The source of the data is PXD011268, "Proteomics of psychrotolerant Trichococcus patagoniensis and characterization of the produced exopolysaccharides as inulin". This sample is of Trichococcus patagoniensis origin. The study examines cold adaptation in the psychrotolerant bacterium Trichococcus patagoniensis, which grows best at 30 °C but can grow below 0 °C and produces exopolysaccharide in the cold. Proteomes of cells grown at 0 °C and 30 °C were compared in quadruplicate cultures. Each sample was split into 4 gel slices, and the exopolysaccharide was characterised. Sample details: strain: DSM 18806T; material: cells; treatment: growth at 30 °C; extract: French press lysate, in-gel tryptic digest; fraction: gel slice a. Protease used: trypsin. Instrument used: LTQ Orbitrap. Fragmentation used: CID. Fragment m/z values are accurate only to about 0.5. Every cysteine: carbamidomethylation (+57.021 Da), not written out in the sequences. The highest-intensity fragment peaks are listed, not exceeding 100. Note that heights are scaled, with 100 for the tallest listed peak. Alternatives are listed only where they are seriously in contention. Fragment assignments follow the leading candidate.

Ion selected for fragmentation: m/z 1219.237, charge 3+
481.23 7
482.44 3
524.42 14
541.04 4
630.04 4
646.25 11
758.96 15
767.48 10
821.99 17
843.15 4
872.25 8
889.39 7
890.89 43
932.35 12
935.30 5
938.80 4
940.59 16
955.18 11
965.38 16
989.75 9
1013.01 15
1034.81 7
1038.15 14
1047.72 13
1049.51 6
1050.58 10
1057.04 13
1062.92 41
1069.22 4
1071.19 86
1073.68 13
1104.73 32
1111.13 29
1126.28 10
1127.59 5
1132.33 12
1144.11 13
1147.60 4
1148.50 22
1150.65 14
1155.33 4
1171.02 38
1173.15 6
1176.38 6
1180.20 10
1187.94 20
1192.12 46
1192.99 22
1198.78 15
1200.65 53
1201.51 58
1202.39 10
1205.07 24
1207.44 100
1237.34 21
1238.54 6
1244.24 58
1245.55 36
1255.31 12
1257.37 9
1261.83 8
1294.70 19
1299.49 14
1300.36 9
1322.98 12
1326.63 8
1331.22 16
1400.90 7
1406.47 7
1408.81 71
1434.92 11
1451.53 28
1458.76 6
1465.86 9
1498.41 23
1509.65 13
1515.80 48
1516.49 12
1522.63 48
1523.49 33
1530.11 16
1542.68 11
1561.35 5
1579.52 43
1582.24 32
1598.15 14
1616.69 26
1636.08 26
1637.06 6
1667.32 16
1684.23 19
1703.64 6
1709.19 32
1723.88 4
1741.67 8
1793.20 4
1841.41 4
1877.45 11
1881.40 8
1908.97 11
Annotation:
m/z 1126.28: y9
m/z 1255.31: y10 +E
m/z 1515.80: y12 +PY
m/z 1616.69: y13 +T
m/z 938.80: y15++ +EM
m/z 989.75: y16++ +T
m/z 1132.33: y18++ +RE
m/z 1244.24: y20++ +PQ
m/z 1408.81: y23++ +DDV
m/z 1465.86: y24++ +L
m/z 1522.63: y25++ +N
m/z 1579.52: y26++ +L
m/z 1636.08: y27++ +L
m/z 1147.60: y29+++ +GL
m/z 1793.20: y31++ +GS
m/z 890.89: b17++
m/z 1908.97: b18 +E
m/z 955.18: b18++
m/z 1071.19: b20++ +MT
m/z 1201.51: b22++ +PY
m/z 1331.22: b24++ +EM
m/z 1741.67: b31++
m/z 481.23: b6-H2O
m/z 1150.65: b12-H2O
m/z 1192.12: b22-H2O++
Match: AGSGLLLNLDDVPQRETEMTPYEMM[+15.9949]LSESQER (more likely than not, 80%) / AGSGLLLNLDDVPQRETEMTPYEM[+15.9949]MLSESQER (less likely, 15%)
Protein: Phosphoribosylformylglycinamidine synthase subunit PurL (purL, A0A2T5IIH5) | Organism: Trichococcus patagoniensis | Measured neutral mass: 3654.689 Da